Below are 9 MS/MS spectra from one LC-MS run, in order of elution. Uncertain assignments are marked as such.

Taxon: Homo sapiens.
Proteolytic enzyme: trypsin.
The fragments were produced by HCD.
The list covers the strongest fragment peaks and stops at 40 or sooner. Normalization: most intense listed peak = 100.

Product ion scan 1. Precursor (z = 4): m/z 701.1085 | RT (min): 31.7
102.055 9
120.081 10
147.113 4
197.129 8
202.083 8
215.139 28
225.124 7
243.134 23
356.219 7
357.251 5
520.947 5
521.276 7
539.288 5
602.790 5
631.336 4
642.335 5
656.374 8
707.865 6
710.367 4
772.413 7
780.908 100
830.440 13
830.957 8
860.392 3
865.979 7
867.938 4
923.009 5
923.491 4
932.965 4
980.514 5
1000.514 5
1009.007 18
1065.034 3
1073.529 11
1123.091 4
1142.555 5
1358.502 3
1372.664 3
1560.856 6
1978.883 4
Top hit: (ac)-SLLSNVEGDNAVPMQHNNRPTQPLK
ID confidence: 90%
Alternative assignments: none in contention
Error: +4.4 ppm
Source protein: Carbonic anhydrase 1 (CA1, P00915)
Protein positions: 229-253
Order not shown by the fragments: S1-L2, S4-V6, G8-A11, P13-Q22, P23-L24
Fragment matches: 147.113 y1; 357.251 y3; 780.908 y13^2; 520.947 y13^3; 830.440 y14^2; 1009.007 y18^2; 1073.529 y19^2; 243.134 b2; 356.219 b3; 225.124 b2-H2O; 539.288 b5-H2O; 102.055 a1; 215.139 a2; 197.129 internal VP; 202.083 internal SN; 521.276 y13^3 isotope

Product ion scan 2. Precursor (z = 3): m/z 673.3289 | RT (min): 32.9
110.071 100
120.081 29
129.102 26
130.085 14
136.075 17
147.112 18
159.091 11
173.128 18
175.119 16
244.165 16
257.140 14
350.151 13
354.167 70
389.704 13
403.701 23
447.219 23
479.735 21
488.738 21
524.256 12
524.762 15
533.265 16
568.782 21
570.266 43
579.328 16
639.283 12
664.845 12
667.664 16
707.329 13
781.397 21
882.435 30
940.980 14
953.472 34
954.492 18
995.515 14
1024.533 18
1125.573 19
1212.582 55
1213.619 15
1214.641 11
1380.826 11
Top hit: HFDVAHVSTAATSN(deam)FSAVR
ID confidence: 99%
Alternative assignments: none in contention
Error: -0.2 ppm
Source protein: Thyroglobulin (TG, P01266)
Protein positions: 2109-2127
Order not shown by the fragments: H1-A5, T9-A10, S13-N14, F15-V18
Fragment matches: 175.119 y1; 579.328 y5; 781.397 y7; 882.435 y8; 953.472 y9; 1125.573 y11; 1212.582 y12; 570.266 b5; 707.329 b6; 354.167 b6^2; 403.701 b7^2; 447.219 b8^2; 533.265 b10^2; 568.782 b11^2; 488.738 b9-H2O^2; 524.256 b10-H2O^2; 257.140 a2; 667.664 precursor-NH3^3; 110.071 imm. H; 120.081 imm. F; 524.762 b10-H2O^2 isotope

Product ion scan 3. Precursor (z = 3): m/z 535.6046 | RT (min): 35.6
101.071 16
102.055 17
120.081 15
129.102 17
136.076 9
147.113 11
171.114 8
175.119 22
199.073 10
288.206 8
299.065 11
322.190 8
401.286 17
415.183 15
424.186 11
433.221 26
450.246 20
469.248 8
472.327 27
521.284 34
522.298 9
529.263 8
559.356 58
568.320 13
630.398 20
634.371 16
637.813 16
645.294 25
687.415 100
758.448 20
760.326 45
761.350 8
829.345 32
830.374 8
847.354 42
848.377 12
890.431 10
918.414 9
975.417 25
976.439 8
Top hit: (ac)-RFSPDDSAGASALLR
ID confidence: 99%
Alternative assignments: none in contention
Error: -2.2 ppm
Source protein: Thyroglobulin (TG, P01266)
Protein positions: 1009-1023
Order not shown by the fragments: R1-S3, P4-D5
Fragment matches: 175.119 y1; 288.206 y2; 401.286 y3; 472.327 y4; 559.356 y5; 630.398 y6; 687.415 y7; 758.448 y8; 433.221 b3; 645.294 b5; 760.326 b6; 847.354 b7; 424.186 b7^2; 975.417 b9; 529.263 y11-H2O^2; 829.345 b7-H2O; 415.183 b7-H2O^2; 120.081 imm. F

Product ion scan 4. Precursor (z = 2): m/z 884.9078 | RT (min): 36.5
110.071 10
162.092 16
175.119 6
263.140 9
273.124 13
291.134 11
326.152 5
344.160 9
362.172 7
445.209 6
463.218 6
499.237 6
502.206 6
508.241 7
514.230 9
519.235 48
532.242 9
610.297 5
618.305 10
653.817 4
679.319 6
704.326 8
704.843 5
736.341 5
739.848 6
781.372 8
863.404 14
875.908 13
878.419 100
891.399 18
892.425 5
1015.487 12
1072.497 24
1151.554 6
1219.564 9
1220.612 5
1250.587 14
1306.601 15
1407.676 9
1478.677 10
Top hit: (ac)-FTATSFGHPYVPSC(cam)R
ID confidence: 99%
Alternative assignments: none in contention
Error: -1.6 ppm
Source protein: Thyroglobulin (TG, P01266)
Protein positions: 306-320
Order not shown by the fragments: F1-T2, P12-C14
Fragment matches: 175.119 y1; 519.235 y4; 618.305 y5; 781.372 y6; 878.419 y7; 1015.487 y8; 508.241 y8^2; 1072.497 y9; 1219.564 y10; 610.297 y10^2; 1306.601 y11; 704.326 y12^2; 1478.677 y13; 739.848 y13^2; 291.134 b2; 362.172 b3; 463.218 b4; 891.399 b8; 1250.587 b11; 502.206 y4-NH3; 499.237 y8-H2O^2; 273.124 b2-H2O; 344.160 b3-H2O; 445.209 b4-H2O; 532.242 b5-H2O; 679.319 b6-H2O; 736.341 b7-H2O; 162.092 a1; 263.140 a2; 863.404 a8; 875.908 precursor-H2O^2; 110.071 imm. H

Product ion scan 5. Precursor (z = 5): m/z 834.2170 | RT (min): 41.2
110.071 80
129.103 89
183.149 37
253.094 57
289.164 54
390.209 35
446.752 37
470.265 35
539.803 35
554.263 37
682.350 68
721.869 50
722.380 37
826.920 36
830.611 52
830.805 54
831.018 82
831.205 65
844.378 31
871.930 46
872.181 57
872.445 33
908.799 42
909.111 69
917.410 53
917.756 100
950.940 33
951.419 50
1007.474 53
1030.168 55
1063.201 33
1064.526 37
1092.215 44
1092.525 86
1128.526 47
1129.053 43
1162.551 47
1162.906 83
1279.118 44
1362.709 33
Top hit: HDTSLKPISVSYNPATAKEIINVGHSFHVNFEDNDNR as its M+1 isotope
ID confidence: 90%
Alternative assignments: none in contention
Source protein: Carbonic anhydrase 1 (CA1, P00915)
Protein positions: 41-77
Order not shown by the fragments: H1-D2, T3-L5, S11-N13, P14-K18, E19-I20, N22-V23, G24-D35, N36-R37
Fragment matches: 289.164 y2; 844.378 y14^2; 950.940 y16^2; 1007.474 y17^2; 1128.526 y19^2; 908.799 y24^3; 1030.168 y27^3; 1063.201 y28^3; 1092.215 y29^3; 253.094 b2; 554.263 b5; 682.350 b6; 390.209 b7^2; 446.752 b8^2; 539.803 b10^2; 721.869 b13^2; 830.611 precursor-NH3^5; 470.265 internal EIIN; 110.071 imm. H; 830.805 precursor-NH3^5 isotope

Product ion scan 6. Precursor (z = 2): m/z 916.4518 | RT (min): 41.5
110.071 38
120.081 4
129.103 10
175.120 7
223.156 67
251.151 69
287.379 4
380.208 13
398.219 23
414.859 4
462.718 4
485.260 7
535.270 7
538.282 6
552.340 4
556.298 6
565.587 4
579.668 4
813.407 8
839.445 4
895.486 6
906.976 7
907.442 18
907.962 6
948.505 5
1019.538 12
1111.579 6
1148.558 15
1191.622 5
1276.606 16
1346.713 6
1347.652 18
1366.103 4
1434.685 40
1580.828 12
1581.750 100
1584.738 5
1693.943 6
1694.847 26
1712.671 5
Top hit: HLFSAQQ(deam)ANLWC(cam)LSR
ID confidence: 55%
Alternative assignments: HLFSAQQAN(deam)LWC(cam)LSR, probability 40%
Source protein: Thyroglobulin (TG, P01266)
Protein positions: 1882-1896
Fragment matches, taking the likeliest candidate: 175.120 y1; 535.270 y4; 1148.558 y9; 1276.606 y10; 1347.652 y11; 1434.685 y12; 1581.750 y13; 1694.847 y14; 251.151 b2; 398.219 b3; 485.260 b4; 556.298 b5; 380.208 b3-H2O; 538.282 b5-H2O; 223.156 a2; 907.442 precursor-H2O^2; 110.071 imm. H; 120.081 imm. F

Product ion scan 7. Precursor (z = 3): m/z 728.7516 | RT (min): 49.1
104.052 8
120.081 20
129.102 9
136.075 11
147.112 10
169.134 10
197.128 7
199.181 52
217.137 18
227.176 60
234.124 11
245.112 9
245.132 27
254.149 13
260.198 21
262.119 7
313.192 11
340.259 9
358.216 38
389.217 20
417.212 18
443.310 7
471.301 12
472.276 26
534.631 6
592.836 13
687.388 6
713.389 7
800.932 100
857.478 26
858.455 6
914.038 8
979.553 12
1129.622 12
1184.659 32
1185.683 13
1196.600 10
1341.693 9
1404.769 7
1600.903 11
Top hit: LLMLLPVGYPSKEATVPDLK
ID confidence: 90%
Alternative assignments: none in contention
Error: +2.5 ppm
Source protein: Iodotyrosine deiodinase 1 (IYD, Q6PHW0)
Protein positions: 259-278
Order not shown by the fragments: P6-Y9, P10-V16, P17-D18
Fragment matches: 147.112 y1; 260.198 y2; 472.276 y4; 592.836 y11^2; 800.932 y15^2; 857.478 y16^2; 227.176 b2; 358.216 b3; 471.301 b4; 129.102 y1-H2O; 199.181 a2; 169.134 internal PV-CO; 197.128 internal PV; 217.137 internal LM-CO; 245.132 internal LM; 254.149 internal PVG; 417.212 internal PVGY; 104.052 imm. M; 136.075 imm. Y

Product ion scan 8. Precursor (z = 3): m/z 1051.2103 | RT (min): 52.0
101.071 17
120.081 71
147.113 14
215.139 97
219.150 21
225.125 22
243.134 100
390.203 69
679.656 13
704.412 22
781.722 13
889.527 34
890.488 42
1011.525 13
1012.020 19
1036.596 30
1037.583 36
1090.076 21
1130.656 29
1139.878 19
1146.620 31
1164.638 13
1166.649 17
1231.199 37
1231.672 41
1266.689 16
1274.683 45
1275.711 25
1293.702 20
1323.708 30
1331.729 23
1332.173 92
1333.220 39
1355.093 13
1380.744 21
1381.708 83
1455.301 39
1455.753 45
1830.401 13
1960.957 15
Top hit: ELFVDSGLLRPMVEGQ(deam)SQQFSVSENLLK
ID confidence: 20%
Alternative assignments: ELFVDSGLLRPMVEGQSQQFSVSEN(deam)LLK, probability 20%; ELFVDSGLLRPMVEGQSQ(deam)QFSVSENLLK, probability 10%
Fragment matches, taking the likeliest candidate: 147.113 y1; 1164.638 y10; 1332.173 y24^2; 1381.708 y25^2; 243.134 b2; 390.203 b3; 1146.620 y10-H2O; 225.125 b2-H2O; 215.139 a2; 101.071 imm. Q; 120.081 imm. F

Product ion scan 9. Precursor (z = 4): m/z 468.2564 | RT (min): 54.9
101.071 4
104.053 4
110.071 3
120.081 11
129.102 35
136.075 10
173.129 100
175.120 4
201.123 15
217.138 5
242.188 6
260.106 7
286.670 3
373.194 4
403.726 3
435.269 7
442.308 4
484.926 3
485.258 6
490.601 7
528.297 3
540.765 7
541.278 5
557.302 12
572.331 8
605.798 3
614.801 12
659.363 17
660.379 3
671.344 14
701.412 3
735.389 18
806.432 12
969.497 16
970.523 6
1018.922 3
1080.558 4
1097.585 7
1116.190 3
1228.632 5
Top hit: SLSLKIMQYFSHFIR
ID confidence: 99%
Alternative assignments: none in contention
Error: -0.3 ppm
Source protein: Thyroglobulin (TG, P01266)
Protein positions: 2650-2664
Order not shown by the fragments: S1-L2, M7-Q8, F13-I14
Fragment matches: 175.120 y1; 435.269 y3; 572.331 y4; 286.670 y4^2; 659.363 y5; 806.432 y6; 403.726 y6^2; 969.497 y7; 485.258 y7^2; 614.801 y9^2; 671.344 y10^2; 735.389 y11^2; 490.601 y11^3; 528.297 y12^3; 557.302 y13^3; 201.123 b2; 540.765 y8-NH3^2; 605.798 y9-H2O^2; 173.129 a2; 242.188 internal LK; 260.106 internal MQ; 373.194 internal IMQ; 101.071 imm. Q; 104.053 imm. M; 110.071 imm. H; 120.081 imm. F; 136.075 imm. Y